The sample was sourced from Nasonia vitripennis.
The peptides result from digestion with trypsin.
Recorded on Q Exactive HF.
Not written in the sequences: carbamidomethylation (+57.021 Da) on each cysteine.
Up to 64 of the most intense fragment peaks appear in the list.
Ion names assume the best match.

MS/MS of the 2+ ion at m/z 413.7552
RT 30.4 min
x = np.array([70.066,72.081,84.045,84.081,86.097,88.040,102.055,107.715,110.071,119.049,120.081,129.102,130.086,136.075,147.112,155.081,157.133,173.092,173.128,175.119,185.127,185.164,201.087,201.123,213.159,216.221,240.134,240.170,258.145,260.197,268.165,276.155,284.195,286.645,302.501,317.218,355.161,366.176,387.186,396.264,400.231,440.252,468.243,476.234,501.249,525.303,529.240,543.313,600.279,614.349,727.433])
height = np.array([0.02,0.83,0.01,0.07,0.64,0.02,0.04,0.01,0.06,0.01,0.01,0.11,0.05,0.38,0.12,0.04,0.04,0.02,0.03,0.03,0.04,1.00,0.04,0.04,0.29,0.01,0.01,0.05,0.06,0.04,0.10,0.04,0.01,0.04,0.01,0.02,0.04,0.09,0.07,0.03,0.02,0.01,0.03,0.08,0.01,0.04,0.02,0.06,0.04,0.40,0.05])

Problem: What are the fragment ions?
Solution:
147.112 → y1+ +K
260.197 → y2+ +I
317.218 → y3+ +G
543.313 → y5+ +EP
614.349 → y6+ +A
727.433 → y7+ +L
213.159 → b2+ +VL
284.195 → b3+ +A
129.102 → y1-H2O+
130.086 → y1-NH3+
525.303 → y5-H2O+
185.164 → a2+
155.081 → PG internal
157.133 → LA-CO internal
173.092 → AE-CO internal
185.127 → LA internal
201.087 → AE internal
268.165 → PGI internal
355.161 → AEPG internal
70.066 → imm(P)
72.081 → imm(V)
84.045 → imm(E-H2O)
84.081 → imm(K-NH3)
86.097 → imm(L/I)
102.055 → imm(E)

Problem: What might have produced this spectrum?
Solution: VLAEPGIK
Est. probability: 0.99

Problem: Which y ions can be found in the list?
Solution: y1, y2, y3, y5, y6 and y7.

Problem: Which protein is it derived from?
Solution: glutathione transferase (100115049, A0A7M6US12), residues 184 to 191.

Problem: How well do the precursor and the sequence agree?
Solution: -0.2 ppm, based on a calculated m/z of 413.7553.

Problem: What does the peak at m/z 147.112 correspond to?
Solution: The ion observed at m/z 147.112 is y1+. It represents the last residue (K), charge 1+.